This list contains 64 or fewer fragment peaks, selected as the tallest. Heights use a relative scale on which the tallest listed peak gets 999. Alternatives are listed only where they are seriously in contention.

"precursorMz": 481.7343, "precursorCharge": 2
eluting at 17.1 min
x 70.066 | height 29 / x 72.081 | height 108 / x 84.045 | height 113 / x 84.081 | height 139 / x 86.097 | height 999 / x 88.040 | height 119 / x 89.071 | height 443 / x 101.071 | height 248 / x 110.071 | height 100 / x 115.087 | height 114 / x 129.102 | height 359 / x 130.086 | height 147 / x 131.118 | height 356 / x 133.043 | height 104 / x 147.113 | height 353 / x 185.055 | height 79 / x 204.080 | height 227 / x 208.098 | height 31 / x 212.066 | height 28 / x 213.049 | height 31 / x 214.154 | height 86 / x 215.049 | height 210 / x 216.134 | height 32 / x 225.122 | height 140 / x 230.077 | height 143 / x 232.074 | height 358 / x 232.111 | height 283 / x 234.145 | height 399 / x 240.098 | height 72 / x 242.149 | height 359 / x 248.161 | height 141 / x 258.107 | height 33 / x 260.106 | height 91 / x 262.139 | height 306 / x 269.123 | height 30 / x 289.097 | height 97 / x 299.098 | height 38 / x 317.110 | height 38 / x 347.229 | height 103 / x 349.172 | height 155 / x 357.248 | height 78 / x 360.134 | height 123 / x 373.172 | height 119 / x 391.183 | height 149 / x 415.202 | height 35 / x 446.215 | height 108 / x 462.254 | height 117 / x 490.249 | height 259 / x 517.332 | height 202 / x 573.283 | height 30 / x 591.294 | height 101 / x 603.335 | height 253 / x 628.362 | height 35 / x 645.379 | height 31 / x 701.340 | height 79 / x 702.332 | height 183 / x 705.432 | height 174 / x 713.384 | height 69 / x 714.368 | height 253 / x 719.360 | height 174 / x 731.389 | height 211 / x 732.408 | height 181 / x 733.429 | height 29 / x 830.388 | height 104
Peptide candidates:
  AC[+57.0215]QIVEDK (99%)
Calculated monoisotopic mass: 961.4539 Da | Cleavages seen: 7 of 7 | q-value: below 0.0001 | Observed mass: 961.454 Da | Residues whose order the peaks leave open: none
Peaks accounted for: 147.113 (y1) | 262.139 (y2) | 391.183 (y3) | 490.249 (y4) | 603.335 (y5) | 731.389 (y6) | 446.215 (y7^2) | 232.074 (b2) | 360.134 (b3) | 129.102 (y1-H2O) | 130.086 (y1-NH3) | 373.172 (y3-H2O) | 713.384 (y6-H2O) | 714.368 (y6-NH3) | 204.080 (a2) | 72.081 (immonium V) | 84.045 (immonium E-H2O) | 84.081 (immonium K-NH3) | 86.097 (immonium L/I) | 88.040 (immonium D) | 101.071 (immonium Q) | 133.043 (immonium C(cam))
Apparently also in the isolation window: LQQELDSK (2+), giving 234.145 (y2) | 242.149 (b2) | 349.172 (y3) | 462.254 (y4) | 591.294 (y5) | 719.360 (y6)

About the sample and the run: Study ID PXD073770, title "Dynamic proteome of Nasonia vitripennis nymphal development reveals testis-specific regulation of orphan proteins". The sample was obtained from Nasonia vitripennis. Proteins were subjected to digestion with trypsin. The instrument used was Q Exactive HF.